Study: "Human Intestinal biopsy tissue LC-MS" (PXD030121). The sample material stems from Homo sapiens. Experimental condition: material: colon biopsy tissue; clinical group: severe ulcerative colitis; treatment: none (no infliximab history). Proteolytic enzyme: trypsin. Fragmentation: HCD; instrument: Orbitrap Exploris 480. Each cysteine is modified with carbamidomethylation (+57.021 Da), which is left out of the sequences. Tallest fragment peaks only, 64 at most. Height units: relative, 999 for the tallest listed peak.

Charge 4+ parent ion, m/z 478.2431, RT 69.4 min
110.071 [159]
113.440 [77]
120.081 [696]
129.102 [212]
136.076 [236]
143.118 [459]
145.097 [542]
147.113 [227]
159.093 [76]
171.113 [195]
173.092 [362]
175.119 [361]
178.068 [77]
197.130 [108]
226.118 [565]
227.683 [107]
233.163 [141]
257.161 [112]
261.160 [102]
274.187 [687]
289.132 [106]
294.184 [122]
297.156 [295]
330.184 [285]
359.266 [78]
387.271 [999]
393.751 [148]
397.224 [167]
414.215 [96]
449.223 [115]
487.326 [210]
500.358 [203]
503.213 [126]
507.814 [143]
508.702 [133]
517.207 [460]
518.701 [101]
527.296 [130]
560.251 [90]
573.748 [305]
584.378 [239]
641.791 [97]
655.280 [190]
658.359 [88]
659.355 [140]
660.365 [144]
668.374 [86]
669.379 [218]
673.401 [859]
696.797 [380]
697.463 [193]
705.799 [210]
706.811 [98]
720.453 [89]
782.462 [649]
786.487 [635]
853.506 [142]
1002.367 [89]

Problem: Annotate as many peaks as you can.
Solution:
ion	m/z
y1 +R	175.119
y2 +V	274.187
y3 +I	387.271
y4 +L	500.358
y8++	507.814
b2 +CK	289.132
b8++	517.207
b9++ +L	573.748
b10++ +Y	655.280
b11++ +T	705.799
y2-NH3	257.161
y5-NH3	584.378
b11-H2O++	696.797
int(HLY)	414.215
imm(H)	110.071
imm(F)	120.081
imm(Y)	136.076

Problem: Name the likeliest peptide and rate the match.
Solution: CKDDEFTHLYTLIVR (0.99)

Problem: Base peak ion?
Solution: The ion observed at m/z 387.271 is y3. It represents the last 3 residues (IVR), charge 1+.

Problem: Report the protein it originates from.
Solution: Calreticulin (CALR, P27797), residues 163 to 177.

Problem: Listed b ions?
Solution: b2, b8, b9, b10 and b11.